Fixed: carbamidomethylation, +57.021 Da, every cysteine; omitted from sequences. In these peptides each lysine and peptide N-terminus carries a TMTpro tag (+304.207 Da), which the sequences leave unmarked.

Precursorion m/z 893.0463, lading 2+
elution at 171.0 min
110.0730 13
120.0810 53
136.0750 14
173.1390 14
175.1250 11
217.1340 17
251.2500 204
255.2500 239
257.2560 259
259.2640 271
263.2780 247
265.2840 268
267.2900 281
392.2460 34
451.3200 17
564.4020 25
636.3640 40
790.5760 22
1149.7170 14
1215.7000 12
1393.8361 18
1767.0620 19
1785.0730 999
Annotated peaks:
1785.0730 precursor
120.0810 F immonium
636.3640 b3
392.2460 b1
564.4020 y2
790.5760 y4
1393.8361 y9
451.3200 y1
1149.7170 y7
Candidate: SPFPFDLLLK (prob. 90%)
Mods: only the fixed ones
Molecular formula: C75[13C]14H139N13[15N]4O20
Calculated monoisotopic mass: 1784.0733 Da
Mass error: +2.6 ppm
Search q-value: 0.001
Peptide ends: one end was not made by the enzyme
Residues whose order the peaks leave open: P2-F3, P4-D6

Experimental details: The sample analysed here came from Cricetulus griseus. Digestion of the proteins employed trypsin. MS/MS acquired on timsTOF Pro.